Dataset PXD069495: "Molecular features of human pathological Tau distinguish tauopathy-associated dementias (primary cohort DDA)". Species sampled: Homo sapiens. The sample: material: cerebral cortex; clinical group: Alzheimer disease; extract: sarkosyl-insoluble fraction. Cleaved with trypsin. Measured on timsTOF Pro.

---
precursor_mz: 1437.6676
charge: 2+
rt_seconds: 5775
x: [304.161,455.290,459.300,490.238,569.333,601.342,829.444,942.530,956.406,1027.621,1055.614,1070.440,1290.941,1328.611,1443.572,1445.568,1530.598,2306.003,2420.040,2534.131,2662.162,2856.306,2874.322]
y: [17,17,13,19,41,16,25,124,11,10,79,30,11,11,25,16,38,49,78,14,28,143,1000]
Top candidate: VIEINPYLLGTMSGC(+71.04)AADC(+71.04)QYWER
Chance of being right: 90%
Cleavages seen: 11 of 23 | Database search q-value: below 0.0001 | Protein's organism: Homo sapiens | Observed mass: 2873.321 Da
Interpreted peaks:
304.161  y2+
455.290  b4+
490.238  y3+
569.333  b5+
829.444  b7+
942.530  b8+
1027.621  a9+
1055.614  b9+
1070.440  y7+
1443.572  y11+
1530.598  y12+
2306.003  y19+
2420.040  y20+
2662.162  y22+
2874.322  p+